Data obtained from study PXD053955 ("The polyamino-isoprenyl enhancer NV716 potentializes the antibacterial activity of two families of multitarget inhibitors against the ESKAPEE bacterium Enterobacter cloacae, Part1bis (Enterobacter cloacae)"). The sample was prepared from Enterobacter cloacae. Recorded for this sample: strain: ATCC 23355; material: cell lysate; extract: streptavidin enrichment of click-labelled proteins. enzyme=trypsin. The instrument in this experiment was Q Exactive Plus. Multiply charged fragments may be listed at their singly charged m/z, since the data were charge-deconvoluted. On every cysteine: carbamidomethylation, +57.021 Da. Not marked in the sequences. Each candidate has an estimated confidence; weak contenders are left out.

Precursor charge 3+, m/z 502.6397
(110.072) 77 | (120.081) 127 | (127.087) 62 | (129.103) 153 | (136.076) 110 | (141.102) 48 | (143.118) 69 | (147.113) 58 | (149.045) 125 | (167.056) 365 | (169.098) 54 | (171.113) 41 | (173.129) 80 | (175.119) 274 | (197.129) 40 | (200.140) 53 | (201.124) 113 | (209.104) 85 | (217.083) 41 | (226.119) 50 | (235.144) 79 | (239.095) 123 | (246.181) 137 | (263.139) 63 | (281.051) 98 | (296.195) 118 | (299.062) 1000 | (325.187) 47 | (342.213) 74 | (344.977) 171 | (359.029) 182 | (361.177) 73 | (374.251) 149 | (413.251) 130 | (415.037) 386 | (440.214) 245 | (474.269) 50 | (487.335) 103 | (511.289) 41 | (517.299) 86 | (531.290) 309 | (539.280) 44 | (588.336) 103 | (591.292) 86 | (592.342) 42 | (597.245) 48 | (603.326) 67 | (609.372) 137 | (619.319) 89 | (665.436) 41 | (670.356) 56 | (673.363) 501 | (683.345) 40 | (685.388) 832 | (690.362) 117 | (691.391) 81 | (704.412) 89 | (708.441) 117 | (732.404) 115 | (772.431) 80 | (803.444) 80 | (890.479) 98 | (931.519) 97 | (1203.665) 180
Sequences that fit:
  VAK(+43.01)APVVIPAGVDVK	85%
  (+43.01)-VAKAPVVIPAGVDVK	5%
Mods: carbamylation on K3 | Matched intensity: 28% | Bond coverage: 10 of 14 | Protein: Large ribosomal subunit protein uL6 (rplF, A0ABD0BZV8) | Residues: 4-18 | Precursor neutral mass: 1504.897 Da | Stretches of unproven order: V1-A2, P5-V6, G11-D13
Annotated peaks, taking the likeliest candidate: 129.10: y1-H2O | 143.12: a2 | 147.11: y1 | 171.11: b2 | 226.12: internal-PAG | 246.18: y2 | 296.20: internal-PVV | 325.19: b3-NH3 | 342.21: b3 | 413.25: b4 | 440.21: internal-PAGVD | 517.30: y5 | 539.28: internal-PAGVDV | 588.34: y6 | 592.34: b6-NH3 | 609.37: b6 | 685.39: y7 | 708.44: b7